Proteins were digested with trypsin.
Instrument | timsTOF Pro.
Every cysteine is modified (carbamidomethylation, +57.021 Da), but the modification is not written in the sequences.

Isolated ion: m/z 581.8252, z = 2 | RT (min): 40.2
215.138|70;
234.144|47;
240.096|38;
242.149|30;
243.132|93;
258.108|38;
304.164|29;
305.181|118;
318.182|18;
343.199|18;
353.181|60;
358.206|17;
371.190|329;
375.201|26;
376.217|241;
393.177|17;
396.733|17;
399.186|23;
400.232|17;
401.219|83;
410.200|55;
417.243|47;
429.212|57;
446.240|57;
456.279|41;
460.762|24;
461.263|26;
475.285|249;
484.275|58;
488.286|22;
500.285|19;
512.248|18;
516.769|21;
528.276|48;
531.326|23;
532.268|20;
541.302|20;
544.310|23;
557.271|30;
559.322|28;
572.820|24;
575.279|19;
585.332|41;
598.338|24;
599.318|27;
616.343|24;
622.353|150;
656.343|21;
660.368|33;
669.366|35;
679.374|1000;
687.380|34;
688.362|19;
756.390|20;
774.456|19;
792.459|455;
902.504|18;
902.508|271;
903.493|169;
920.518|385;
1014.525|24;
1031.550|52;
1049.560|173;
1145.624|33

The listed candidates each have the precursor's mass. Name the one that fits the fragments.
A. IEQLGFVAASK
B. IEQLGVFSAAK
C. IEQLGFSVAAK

A, namely IEQLGFVAASK. The b and y ions that match come to 16 for A, 12 for B and 13 for C.

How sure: 99%
Fragment matches: 215.138 a2, 234.144 y2, 240.096 internal EQ-H2O, 242.149 internal QL, 243.132 b2, 258.108 internal EQ, 304.164 internal GFV, 305.181 y3, 318.182 internal LGF, 343.199 a3, 353.181 b3-H2O, 358.206 y4-H2O, 371.190 b3, 375.201 internal GFVA, 376.217 y4, 396.733 y8++, 446.240 internal QLGF, 456.279 a4, 460.762 y9++, 461.263 y9++ M+1, 475.285 y5, 484.275 b4, 516.769 y10-NH3++, 541.302 b5, 572.820 parent-H2O++, 622.353 y6, 660.368 a6, 679.374 y7, 688.362 b6, 792.459 y8, 902.508 y9-H2O, 903.493 y9-NH3, 920.518 y9, 1031.550 y10-H2O, 1049.560 y10